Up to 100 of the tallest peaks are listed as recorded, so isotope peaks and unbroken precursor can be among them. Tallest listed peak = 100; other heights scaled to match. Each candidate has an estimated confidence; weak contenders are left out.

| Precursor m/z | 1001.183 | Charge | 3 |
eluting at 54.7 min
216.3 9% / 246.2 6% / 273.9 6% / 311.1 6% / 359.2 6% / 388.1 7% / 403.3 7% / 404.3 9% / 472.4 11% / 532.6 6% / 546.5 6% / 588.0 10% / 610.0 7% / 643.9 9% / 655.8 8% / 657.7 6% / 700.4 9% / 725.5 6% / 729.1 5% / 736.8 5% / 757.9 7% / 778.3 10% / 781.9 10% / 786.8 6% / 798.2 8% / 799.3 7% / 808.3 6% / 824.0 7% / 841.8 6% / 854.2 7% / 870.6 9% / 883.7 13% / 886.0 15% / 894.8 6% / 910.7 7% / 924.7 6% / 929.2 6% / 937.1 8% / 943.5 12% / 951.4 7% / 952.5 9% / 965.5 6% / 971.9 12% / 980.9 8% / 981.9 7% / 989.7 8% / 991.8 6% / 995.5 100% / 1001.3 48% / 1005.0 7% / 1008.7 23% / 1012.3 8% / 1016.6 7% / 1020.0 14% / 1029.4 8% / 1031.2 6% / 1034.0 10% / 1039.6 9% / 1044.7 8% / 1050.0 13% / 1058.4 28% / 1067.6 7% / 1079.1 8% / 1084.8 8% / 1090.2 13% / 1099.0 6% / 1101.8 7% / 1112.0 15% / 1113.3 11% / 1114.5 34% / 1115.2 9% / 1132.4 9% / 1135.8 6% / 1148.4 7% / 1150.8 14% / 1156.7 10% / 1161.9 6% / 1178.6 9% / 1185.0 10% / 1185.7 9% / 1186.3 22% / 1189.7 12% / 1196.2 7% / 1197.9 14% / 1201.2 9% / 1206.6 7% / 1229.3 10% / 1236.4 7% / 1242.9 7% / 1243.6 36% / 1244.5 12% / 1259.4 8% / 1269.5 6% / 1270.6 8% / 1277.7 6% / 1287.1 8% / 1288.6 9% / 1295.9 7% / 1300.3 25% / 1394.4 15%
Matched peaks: 404.3 (b4) | 643.9 (y11++) | 700.4 (y5-NH3) | 778.3 (b15++) | 886.0 (y15-H2O++) | 995.5 (p-H2O+++) | 1008.7 (y17++) | 1016.6 (y8) | 1050.0 (b20++) | 1058.4 (y18++) | 1114.5 (b21++ or y19++) | 1243.6 (y22++) | 1277.7 (b24++)
Top candidate: QSGMIDAALVLNQLTC[Carbamidomethyl]NGVLEGIRIC[Carbamidomethyl]R
Match confidence: probable
Chemical formula: C125H217N39O40S3; Calculated mass: 3000.5307 Da; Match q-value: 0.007; Measured neutral mass: 3000.527 Da; Order not fixed by the main ion series: Q1-M4, D6-L9, L11-T15, N17-V19, E21-R24, I25-R27

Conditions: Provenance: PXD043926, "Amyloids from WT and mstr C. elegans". Origin (species): Caenorhabditis elegans. The peptides come from proteins digested with trypsin. Spectra were recorded on Orbitrap Fusion Lumos using HCD fragmentation. MS2 resolution: low (0.5 m/z tolerance).